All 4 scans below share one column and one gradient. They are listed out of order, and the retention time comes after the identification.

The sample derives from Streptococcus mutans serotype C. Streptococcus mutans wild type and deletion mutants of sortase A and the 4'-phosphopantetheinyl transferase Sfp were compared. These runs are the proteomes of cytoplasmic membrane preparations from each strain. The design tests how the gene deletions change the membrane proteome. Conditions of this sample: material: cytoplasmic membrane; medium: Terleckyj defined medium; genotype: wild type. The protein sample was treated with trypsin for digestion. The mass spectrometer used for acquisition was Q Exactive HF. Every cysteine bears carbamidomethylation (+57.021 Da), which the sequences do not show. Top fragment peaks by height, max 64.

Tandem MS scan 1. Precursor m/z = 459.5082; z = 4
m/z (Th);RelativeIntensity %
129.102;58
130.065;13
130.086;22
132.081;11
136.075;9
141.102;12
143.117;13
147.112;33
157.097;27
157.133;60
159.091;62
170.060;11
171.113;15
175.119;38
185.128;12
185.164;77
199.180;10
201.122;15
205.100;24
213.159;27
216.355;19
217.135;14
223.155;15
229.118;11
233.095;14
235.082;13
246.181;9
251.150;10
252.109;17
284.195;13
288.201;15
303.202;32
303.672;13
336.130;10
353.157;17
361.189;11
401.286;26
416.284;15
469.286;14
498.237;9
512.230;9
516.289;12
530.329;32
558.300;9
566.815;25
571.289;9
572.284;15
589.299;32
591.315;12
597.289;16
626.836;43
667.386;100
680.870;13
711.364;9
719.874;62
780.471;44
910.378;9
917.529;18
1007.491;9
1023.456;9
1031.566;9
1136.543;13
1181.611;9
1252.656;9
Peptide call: IVAIWAEDDRHLIGVK
Chance of being right: 99%
Close rivals: -
Peak assignments:
y1 +K	147.112
y2 +V	246.181
y3 +G	303.202
y4 +I	416.284
y8^2	469.286
y10 +ED	1181.611
y10^2	591.315
y11 +A	1252.656
y11^2	626.836
y12^2 +W	719.874
b2 +IV	213.159
b3 +A	284.195
y1-18	129.102
y1-17	130.086
y12-17^2	711.364
a2	185.164
imm(W)	159.091
Apparently also in the isolation window: KTMLDLTNHIHELLR (4+), giving y1 175.119, y2 288.201, b3 361.189, y3 401.286, y4 530.329, b5 589.299, y5 667.386, y6 780.471, y7 917.529, y8 1031.566
Elution time: 68.6 minutes

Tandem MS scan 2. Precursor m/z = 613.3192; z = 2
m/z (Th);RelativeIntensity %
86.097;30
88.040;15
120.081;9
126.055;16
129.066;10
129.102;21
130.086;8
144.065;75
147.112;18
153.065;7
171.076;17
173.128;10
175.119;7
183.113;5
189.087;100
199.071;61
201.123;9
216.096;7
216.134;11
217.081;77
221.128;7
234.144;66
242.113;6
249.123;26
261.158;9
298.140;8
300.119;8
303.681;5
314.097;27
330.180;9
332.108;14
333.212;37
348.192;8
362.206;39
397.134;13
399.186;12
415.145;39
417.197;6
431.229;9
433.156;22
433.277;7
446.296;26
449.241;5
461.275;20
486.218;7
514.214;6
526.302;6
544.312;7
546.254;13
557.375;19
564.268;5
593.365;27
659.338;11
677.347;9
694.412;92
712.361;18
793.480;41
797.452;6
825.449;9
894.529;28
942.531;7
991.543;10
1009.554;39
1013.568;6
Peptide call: DTDTVTFLVSK
Chance of being right: 99%
Close rivals: -
Peak assignments:
y1 +K	147.112
y2 +S	234.144
y3 +V	333.212
y4 +L	446.296
y5 +F	593.365
y6 +T	694.412
y7 +V	793.480
y8 +T	894.529
y9 +D	1009.554
b2 +DT	217.081
b3 +D	332.108
b4 +T	433.156
y1-18	129.102
y1-17	130.086
y2-18	216.134
y9-18	991.543
b2-18	199.071
b3-18	314.097
b4-18	415.145
b5-18	514.214
a1	88.040
a2	189.087
TV-28 internal	173.128
TV-18 internal	183.113
TV internal	201.123
TF-28 internal	221.128
TF internal	249.123
FL internal	261.158
VTF-18 internal	330.180
VTF internal	348.192
TFL internal	362.206
TDTV internal	417.197
TVTF internal	449.241
VTFL internal	461.275
imm(L/I)	86.097
imm(F)	120.081
Elution time: 69.4 minutes

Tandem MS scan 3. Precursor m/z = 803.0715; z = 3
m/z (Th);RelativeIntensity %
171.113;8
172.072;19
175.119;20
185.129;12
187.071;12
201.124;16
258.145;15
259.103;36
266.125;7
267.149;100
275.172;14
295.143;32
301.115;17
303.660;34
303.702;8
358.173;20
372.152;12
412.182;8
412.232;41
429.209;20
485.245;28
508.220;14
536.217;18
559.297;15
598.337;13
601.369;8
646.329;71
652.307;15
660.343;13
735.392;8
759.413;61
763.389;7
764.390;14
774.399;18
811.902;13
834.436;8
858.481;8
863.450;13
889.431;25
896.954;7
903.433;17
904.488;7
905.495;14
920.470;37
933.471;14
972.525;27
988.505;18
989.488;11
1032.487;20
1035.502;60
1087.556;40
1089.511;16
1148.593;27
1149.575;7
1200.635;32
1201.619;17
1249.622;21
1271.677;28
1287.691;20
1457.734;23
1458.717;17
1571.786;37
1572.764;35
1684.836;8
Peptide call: FFSGNVAINGEALDNVISFHQK
Chance of being right: 99%
Close rivals: -
Peak assignments:
y2 +QK	275.172
y3 +H	412.232
y4 +F	559.297
y5 +S	646.329
y6 +I	759.413
y7 +V	858.481
y8 +N	972.525
y9 +D	1087.556
y10 +L	1200.635
y11 +A	1271.677
y13 +GE	1457.734
y14 +N	1571.786
b2 +FF	295.143
b6	652.307
y2-17	258.145
b5-17	536.217
b10-18	989.488
a2	267.149
VA internal	171.113
GN internal	172.072
AI internal	185.129
GE internal	187.071
IS internal	201.124
SGN internal	259.103
HQ internal	266.125
NGE internal	301.115
SGNV internal	358.173
NGEA internal	372.152
Elution time: 96.0 minutes

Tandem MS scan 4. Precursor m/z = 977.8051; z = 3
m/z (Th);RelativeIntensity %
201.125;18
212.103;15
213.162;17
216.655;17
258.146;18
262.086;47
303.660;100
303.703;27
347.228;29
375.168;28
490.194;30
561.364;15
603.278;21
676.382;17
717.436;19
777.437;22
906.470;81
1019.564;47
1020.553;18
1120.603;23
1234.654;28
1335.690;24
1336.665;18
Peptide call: M(ox)NLDLFNDLFNNETNTIETDTLSIK
Chance of being right: 99%
Close rivals: -
Peak assignments:
y3 +SIK	347.228
y5 +TL	561.364
y6 +D	676.382
y7 +T	777.437
y8 +E	906.470
y9 +I	1019.564
y10 +T	1120.603
y11 +N	1234.654
y12 +T	1335.690
b2 +M(ox)N	262.086
b3 +L	375.168
b4 +D	490.194
b5 +L	603.278
LS internal	201.125
Elution time: 137.5 minutes